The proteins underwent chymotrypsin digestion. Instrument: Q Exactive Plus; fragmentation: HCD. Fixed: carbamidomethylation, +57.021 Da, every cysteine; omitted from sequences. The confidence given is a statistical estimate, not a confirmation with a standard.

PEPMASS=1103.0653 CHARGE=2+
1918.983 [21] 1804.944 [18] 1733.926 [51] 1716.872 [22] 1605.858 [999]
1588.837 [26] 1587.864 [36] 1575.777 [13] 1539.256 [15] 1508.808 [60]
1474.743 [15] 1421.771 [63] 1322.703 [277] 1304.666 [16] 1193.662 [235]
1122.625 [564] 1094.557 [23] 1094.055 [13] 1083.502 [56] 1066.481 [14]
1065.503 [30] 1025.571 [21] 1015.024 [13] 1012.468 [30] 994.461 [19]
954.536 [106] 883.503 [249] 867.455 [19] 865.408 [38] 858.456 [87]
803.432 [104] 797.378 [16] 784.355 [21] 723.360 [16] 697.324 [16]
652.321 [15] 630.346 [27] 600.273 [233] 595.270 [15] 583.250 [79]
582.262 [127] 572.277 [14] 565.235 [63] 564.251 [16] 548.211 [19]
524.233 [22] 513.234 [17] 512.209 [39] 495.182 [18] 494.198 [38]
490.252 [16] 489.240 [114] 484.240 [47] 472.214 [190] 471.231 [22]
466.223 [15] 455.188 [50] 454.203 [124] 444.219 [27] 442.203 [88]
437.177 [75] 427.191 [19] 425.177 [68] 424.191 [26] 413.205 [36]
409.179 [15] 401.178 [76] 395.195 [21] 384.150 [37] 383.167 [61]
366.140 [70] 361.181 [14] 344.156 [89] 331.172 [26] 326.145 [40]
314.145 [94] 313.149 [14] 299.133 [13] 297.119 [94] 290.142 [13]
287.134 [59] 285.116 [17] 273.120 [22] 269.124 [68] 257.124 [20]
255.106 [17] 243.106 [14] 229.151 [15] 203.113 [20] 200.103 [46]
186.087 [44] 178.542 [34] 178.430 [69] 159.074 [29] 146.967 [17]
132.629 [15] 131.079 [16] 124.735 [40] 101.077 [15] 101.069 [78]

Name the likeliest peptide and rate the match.
1. SAQGGAQPSVEAPAAPRPTATQL [secure]

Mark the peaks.
y(16)	1605.858
y(11)	1122.625
y(13)	1322.703
y(8)	883.503
y(12)	1193.662
b(7)	600.273
b(6)	472.214
b(7)-H2O	582.262
b(6)-H2O	454.203
y(9)	954.536
y(16)++	803.432
int(AQGG)	314.145
b(4)	344.156
y(17)-H2O++	858.456
b(7)-NH3	583.250
imm. Q	101.069
b(5)	401.178
b(3)-H2O	269.124
y(14)	1421.771
b(5)-H2O	383.167
y(15)	1508.808
b(3)	287.134
b(12)	1083.502
y(17)	1733.926
b(6)-NH3	455.188
int(PSVEA)	484.240
int(AQ)	200.103
int(QG)	186.087
b(4)-H2O	326.145
b(10)-H2O	865.408
b(5)-NH3	384.150
int(PSVE)	413.205
b(12)-H2O	1065.503
b(11)	1012.468
b(2)	159.074
a(6)	444.219
y(6)	630.346
y(16)-NH3	1588.837
p-NH3++	1094.557
y(17)-NH3	1716.872
b(9)	784.355
y(20)	1918.983
y(10)	1025.571
int(AQG)	257.124
b(11)-H2O	994.461
y(17)++	867.455
y(18)	1804.944
b(8)	697.324
a(2)	131.079
int(QGG)	243.106
b(12)-NH3	1066.481
a(7)	572.277
int(QPS)	313.149
b(17)	1575.777
y(21)-H2O++	1015.024
p-H2O++	1094.055